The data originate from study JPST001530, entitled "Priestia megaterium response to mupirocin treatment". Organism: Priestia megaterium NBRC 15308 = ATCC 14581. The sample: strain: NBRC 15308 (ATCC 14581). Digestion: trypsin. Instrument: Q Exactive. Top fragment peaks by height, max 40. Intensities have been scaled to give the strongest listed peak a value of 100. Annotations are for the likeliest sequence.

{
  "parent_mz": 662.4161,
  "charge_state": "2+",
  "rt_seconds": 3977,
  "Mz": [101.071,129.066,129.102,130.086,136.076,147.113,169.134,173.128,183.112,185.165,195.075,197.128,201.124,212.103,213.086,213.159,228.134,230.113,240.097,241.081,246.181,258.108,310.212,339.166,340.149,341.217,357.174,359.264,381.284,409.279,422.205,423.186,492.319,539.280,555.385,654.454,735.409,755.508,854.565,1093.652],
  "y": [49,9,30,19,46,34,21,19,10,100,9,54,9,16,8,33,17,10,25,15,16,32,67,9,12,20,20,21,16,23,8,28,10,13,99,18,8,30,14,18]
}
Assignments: 147.11 = y1 +K; 246.18 = y2 +V; 359.26 = y3 +I; 555.39 = y5 +PV; 654.45 = y6 +V; 755.51 = y7 +T; 854.57 = y8 +V; 213.16 = b2 +IV; 341.22 = b3 +Q; 129.10 = y1-H2O; 130.09 = y1-NH3; 1093.65 = y10-H2O; 185.17 = a2; 169.13 = internal VP-CO; 173.13 = internal VT-CO; 183.11 = internal VT-H2O; 197.13 = internal VP; 201.12 = internal VT; 228.13 = internal VQ; 230.11 = internal QE-CO; 240.10 = internal QE-H2O; 258.11 = internal QE; 310.21 = internal PVI; 339.17 = internal VQE-H2O; 357.17 = internal VQE; 409.28 = internal VPVI; 101.07 = Q immonium
Best match: IVQEVTVPVIVK [99%]
Chemical formula: C62H110N14O17
Theoretical neutral mass: 1322.8173 Da
Intensity explained: 80%
Protein: Isopentenyl-diphosphate delta-isomerase (fni, A0A0B6AL84)
Residues: 173-184
Taxon: Priestia megaterium
Precursor neutral mass: 1322.818 Da
Stretches of unproven order: I1-V2, P8-V9